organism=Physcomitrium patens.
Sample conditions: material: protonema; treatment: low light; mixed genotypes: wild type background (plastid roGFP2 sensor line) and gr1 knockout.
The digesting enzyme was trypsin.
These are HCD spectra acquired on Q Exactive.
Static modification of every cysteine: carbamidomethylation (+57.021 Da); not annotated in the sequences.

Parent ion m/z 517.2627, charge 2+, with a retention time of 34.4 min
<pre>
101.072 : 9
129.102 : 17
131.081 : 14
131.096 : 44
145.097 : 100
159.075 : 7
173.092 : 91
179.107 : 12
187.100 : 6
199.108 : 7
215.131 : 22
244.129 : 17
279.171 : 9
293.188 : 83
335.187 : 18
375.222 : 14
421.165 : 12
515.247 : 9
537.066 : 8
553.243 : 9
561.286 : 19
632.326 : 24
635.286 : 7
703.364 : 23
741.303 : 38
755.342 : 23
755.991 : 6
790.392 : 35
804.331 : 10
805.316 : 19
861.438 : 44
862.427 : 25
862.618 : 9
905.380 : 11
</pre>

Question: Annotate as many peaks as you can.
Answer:
375.222,y3 +VEK
561.286,y5 +GE
632.326,y6 +A
703.364,y7 +A
790.392,y8 +S
861.438,y9 +A
173.092,b2 +TA
244.129,b3 +A
129.102,y1-H2O
145.097,a2
131.081,int. AS-CO
159.075,int. AS

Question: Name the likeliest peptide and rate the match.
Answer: TAASAAGEVEK
How sure: 99%
Could also be: none close